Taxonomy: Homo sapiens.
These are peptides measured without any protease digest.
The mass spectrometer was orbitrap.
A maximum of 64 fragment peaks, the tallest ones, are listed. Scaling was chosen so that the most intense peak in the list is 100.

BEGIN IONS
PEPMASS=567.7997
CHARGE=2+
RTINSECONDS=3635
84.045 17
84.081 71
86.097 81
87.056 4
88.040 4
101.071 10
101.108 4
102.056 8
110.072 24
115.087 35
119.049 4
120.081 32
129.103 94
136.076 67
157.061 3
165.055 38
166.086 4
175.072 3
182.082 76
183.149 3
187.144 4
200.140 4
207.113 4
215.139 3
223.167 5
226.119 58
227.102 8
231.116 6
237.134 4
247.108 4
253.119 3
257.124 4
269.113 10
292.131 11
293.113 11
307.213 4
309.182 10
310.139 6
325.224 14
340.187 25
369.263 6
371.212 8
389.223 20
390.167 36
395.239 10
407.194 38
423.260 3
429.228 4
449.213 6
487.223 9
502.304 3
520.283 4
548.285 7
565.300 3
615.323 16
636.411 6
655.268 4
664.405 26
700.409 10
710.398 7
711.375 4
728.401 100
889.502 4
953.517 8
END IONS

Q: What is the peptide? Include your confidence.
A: {"KLM(+15.99)PELPQY": 0.99}

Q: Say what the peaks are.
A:
imm. E-H2O 84.045
imm. K-NH3 84.081
imm. L/I 86.097
imm. Q 101.071
a1 101.108
imm. E 102.056
imm. Y 136.076
y1 182.082
int(PQ) 226.119
int(PE) 227.102
y2-H2O 292.131
y2-NH3 293.113
y2 310.139
b3-CH4SO 325.224
int(PEL) 340.187
b3-H2O 371.212
b3 389.223
y3-NH3 390.167
y3 407.194
int(LM(+15.99)PE) 487.223
y4 520.283
int(PELPQ) 565.300
b5 615.323
b6-CH4SO 664.405
a6 700.409
b6-H2O 710.398
b6-NH3 711.375
b6 728.401
b8 953.517